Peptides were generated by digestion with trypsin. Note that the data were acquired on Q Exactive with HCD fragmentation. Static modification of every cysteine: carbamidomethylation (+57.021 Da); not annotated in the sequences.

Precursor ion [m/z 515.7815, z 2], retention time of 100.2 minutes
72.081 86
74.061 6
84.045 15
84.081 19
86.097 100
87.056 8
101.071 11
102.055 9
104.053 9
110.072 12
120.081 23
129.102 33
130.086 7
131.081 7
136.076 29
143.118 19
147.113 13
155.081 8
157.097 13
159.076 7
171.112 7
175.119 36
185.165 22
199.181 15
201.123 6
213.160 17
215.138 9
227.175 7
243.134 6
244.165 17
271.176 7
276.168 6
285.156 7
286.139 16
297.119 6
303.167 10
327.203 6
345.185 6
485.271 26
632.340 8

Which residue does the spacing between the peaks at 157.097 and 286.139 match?
The peaks are 129.042 apart, matching glutamate (E) with residue mass 129.043.

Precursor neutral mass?
Multiplying (m/z − 1.00728) by 2 gives a neutral mass of 1029.548 Da.

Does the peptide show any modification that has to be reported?
Nope.

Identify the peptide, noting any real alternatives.
VGELFPGPSK [0.99]

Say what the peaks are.
72.081 immonium V
84.045 immonium E-H2O
84.081 immonium K-NH3
86.097 immonium L/I
102.055 immonium E
120.081 immonium F
129.102 a2
130.086 y1-NH3
147.113 y1
155.081 internal PG
157.097 b2
215.138 internal EL-CO
243.134 internal EL
286.139 b3
485.271 y5
632.340 y6

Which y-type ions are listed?
y1, y5 and y6.

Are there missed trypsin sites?
Zero.

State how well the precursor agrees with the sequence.
Error -1.0 ppm vs. calculated m/z 515.7820.

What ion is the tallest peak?
m/z 86.097 is immonium L/I: the immonium ion of leucine or isoleucine.